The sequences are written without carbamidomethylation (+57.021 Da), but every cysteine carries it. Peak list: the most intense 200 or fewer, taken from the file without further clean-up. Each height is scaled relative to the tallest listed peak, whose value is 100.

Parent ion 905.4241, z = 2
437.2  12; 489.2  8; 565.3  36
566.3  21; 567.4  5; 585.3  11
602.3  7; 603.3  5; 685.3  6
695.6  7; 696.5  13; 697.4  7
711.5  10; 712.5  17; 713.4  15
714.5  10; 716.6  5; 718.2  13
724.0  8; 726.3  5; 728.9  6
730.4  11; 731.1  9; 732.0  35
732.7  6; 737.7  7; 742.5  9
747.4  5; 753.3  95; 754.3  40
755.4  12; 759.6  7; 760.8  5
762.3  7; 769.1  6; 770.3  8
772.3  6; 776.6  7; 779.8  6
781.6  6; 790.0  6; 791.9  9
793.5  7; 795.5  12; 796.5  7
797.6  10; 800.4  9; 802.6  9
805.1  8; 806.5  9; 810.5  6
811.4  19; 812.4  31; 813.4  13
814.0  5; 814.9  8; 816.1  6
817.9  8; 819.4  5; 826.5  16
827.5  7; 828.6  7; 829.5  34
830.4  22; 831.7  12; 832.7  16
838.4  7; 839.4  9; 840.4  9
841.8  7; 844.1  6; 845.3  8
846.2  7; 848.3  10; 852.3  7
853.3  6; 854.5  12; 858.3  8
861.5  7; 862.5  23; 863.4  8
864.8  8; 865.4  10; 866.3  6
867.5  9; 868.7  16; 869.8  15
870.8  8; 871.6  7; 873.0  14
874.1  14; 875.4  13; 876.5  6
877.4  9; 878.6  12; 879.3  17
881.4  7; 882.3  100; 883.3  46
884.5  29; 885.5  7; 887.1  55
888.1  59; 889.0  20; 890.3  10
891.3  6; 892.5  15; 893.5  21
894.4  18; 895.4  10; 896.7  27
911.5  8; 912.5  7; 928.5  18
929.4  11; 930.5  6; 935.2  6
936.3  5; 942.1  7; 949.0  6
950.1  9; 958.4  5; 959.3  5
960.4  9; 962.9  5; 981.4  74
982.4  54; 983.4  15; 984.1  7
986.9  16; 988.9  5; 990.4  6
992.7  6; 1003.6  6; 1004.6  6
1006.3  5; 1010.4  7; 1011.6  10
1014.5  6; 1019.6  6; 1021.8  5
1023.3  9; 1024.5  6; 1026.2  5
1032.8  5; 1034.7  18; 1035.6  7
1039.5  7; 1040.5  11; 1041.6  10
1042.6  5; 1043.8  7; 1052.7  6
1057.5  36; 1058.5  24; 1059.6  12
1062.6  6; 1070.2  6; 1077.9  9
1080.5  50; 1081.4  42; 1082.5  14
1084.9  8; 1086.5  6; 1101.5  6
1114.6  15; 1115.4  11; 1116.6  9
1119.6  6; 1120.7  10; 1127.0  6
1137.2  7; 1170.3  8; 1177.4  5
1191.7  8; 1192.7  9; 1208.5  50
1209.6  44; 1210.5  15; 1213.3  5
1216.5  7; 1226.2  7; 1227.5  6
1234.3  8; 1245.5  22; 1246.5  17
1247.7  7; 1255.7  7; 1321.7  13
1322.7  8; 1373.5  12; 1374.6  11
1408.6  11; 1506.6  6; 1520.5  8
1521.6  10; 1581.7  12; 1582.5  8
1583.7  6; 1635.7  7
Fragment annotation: 882.3 is y7; 753.3 is y6; 981.4 is y8; 982.4 is y8 isotope; 1208.5 is y10; 1080.5 is y9; 883.3 is y7 isotope; 1209.6 is y10 isotope; 1081.4 is y9 isotope; 754.3 is y6 isotope; 1057.5 is b10; 565.3 is y4; 829.5 is b8; 812.4 is b8-NH3; 896.7 is prec-H2O++; 1058.5 is b10 isotope; 830.4 is b8 isotope; 1245.5 is b12; 811.4 is b8-H2O; 928.5 is b9; 1246.5 is b12 isotope; 826.5 is y14++; 1114.6 is b11; 813.4 is b8-NH3 isotope; 1321.7 is y11; 437.2 is y3; 1408.6 is y12; 585.3 is b6-NH3; 929.4 is b9 isotope; 1040.5 is b10-NH3; 730.4 is b7; 489.2 is b5; 911.5 is b9-NH3; 1322.7 is y11 isotope; 1039.5 is b10-H2O; 602.3 is b6; 1635.7 is b15; 1227.5 is b12-H2O
Likeliest peptide: SAENSLQVVEGMQFDR, probability 99%
Modified residues: none | Explained intensity: 41% | Protein: Uncharacterized protein (KP509_34G041900, A0A8T2QKR7) | Species: Ceratopteris richardii | Residues whose order the peaks leave open: S1-A2, E3-N4, F14-D15

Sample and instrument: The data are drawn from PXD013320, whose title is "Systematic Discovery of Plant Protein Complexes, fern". The biological material was derived from Ceratopteris richardii. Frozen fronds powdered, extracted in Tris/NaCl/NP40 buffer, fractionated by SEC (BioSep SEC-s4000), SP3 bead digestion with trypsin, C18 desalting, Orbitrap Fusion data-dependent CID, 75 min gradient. The sample: run type: fraction series; material: frond extract; extract: native extract, size exclusion chromatography. The peptides result from digestion with trypsin. The data come from Orbitrap Fusion. Fragment m/z values are accurate only to about 0.5.